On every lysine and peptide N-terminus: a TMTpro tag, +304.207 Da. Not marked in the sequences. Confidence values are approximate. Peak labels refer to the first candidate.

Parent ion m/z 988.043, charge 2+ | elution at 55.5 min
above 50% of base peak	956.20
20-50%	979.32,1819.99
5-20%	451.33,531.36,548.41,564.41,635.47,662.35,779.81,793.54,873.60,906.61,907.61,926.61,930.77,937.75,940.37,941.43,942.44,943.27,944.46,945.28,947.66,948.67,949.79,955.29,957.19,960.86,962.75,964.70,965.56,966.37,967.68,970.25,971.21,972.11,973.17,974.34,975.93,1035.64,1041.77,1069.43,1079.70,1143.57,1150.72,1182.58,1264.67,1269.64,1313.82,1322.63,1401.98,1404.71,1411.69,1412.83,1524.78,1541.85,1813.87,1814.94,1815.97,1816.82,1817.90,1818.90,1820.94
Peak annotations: {"451.33": "y1 +K", "564.41": "y2 +L", "635.47": "y3 +A", "793.54": "y5 +SA", "906.61": "y6 +L", "1035.64": "y7 +E", "1150.72": "y8 +D", "1313.82": "y9 +Y", "1541.85": "y11 +VE", "662.35": "b3 +EVE", "940.37": "b5 +YD", "1069.43": "b6 +E", "1182.58": "b7 +L", "1269.64": "b8 +S", "1411.69": "b10 +AA", "1524.78": "b11 +L", "1322.63": "b9-H2O", "979.32": "precursor-H2O++", "941.43": "b5 isotope", "1412.83": "b10 isotope"}
ID: EVEYDELSAALK (almost certain)
Chemical formula: C76[13C]14H145N15[15N]4O29; Calculated mass: 1974.0807 Da; Intensity explained: 31%; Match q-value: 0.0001; Neutral mass: 1974.071 Da; Residues whose order the peaks leave open: V2-E3

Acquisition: Sample: Homo sapiens. Sample details: strain: HEK293T; material: cultured cells; extract: AHA-labelled newly synthesized proteins, streptavidin enrichment. The protease here was trypsin. Data were collected with CID fragmentation on Orbitrap Fusion Lumos. Low-resolution MS/MS; allow 0.5 m/z on fragment masses.